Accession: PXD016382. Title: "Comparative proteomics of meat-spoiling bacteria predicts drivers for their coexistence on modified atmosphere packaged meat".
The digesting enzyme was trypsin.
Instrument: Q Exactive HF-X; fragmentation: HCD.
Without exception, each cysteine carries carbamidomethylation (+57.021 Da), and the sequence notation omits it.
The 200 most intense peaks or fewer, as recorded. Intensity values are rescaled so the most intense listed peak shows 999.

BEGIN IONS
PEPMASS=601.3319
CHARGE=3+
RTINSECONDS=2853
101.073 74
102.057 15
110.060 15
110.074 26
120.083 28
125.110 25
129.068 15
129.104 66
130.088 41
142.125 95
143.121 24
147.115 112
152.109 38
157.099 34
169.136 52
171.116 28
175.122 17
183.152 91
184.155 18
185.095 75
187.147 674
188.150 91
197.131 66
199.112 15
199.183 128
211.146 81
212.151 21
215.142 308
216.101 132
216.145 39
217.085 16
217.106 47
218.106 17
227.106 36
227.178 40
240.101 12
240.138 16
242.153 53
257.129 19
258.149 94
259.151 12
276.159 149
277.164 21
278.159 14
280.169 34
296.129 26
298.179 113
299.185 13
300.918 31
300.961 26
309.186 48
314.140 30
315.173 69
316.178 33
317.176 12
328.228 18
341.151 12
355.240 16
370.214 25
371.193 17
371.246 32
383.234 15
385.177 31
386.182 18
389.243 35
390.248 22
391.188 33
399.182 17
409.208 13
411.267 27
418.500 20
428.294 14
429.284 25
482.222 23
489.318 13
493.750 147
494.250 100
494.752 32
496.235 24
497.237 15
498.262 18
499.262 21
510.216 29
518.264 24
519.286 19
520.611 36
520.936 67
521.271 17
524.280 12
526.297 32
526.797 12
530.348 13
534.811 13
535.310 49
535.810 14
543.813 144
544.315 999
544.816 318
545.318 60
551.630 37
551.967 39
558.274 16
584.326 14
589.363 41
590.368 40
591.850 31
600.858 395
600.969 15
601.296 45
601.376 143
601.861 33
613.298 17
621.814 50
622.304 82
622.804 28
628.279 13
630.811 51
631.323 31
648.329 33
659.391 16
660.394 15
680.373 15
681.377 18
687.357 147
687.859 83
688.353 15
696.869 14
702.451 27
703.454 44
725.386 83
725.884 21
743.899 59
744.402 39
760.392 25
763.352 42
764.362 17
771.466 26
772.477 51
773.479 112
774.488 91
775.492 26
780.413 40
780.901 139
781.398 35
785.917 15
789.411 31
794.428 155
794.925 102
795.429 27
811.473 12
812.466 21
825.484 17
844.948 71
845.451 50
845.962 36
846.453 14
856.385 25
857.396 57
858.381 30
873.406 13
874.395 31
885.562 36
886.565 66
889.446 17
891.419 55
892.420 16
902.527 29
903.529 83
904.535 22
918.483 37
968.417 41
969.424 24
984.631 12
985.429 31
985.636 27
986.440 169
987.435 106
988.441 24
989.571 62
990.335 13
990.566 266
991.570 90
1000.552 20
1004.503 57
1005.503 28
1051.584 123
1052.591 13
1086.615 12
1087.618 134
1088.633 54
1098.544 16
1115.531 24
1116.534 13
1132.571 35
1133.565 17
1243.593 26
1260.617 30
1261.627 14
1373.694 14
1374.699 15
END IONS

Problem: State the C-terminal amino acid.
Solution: It is lysine (K).

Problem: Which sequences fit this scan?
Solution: LTTLIQQLQDEKDEK (very strong)

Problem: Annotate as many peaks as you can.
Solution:
* 187.147 = a2
* 215.142 = b2
* 794.428 = y13²⁺
* 276.159 = y2
* 493.750 = y8-H2O²⁺
* 687.357 = y11²⁺
* 298.179 = b3-H2O
* 147.115 = y1
* 794.925 = y13²⁺ M+1
* 494.250 = y8-H2O²⁺ M+1
* 258.149 = y2-H2O
* 188.150 = a2 M+1
* 687.859 = y11²⁺ M+1
* 622.304 = y10-NH3²⁺
* 101.073 = immonium Q
* 844.948 = y14²⁺
* 129.104 = y1-H2O
* 197.131 = b2-H2O
* 743.899 = y12²⁺
* 1004.503 = y8
* 891.419 = y7
* 630.811 = y10²⁺
* 845.451 = y14²⁺ M+1
* 621.814 = y10-H2O²⁺
* 763.352 = y6
* 130.088 = y1-NH3
* 744.402 = y12²⁺ M+1
* 216.145 = b2 M+1
* 1132.571 = y9
* 391.188 = y3
* 648.329 = y5
* 494.752 = y8-H2O²⁺ M+2
* 874.395 = y7-NH3
* 1260.617 = y10
* 622.804 = y10-NH3²⁺ M+1
* 1005.503 = y8 M+1
* 795.429 = y13²⁺ M+2
* 411.267 = b4-H2O
* 1243.593 = y10-NH3
* 429.284 = b4
* 370.214 = internal IQQ
* 1115.531 = y9-NH3
* 277.164 = y2 M+1
* 519.286 = y4
* 328.228 = internal TLI
* 764.362 = y6 M+1
* 1133.565 = y9 M+1
* 355.240 = internal LIQ
* 892.420 = y7 M+1
* 558.274 = y9-NH3²⁺
* 1374.699 = y11 M+1
* 102.057 = immonium E
* 785.917 = y13-NH3²⁺
* 1373.694 = y11
* 1261.627 = y10 M+1
* 1116.534 = y9-NH3 M+1
* 873.406 = y7-H2O
* 299.185 = b3-H2O M+1
* 259.151 = y2-H2O M+1
Probably mixed in: IPSEALTVIEK/2 at m/z 600.36, with b2 211.146, y3 389.243, b5 498.262, y5 589.363, y6 702.451, y8 902.527, y9 989.571, y10 1086.615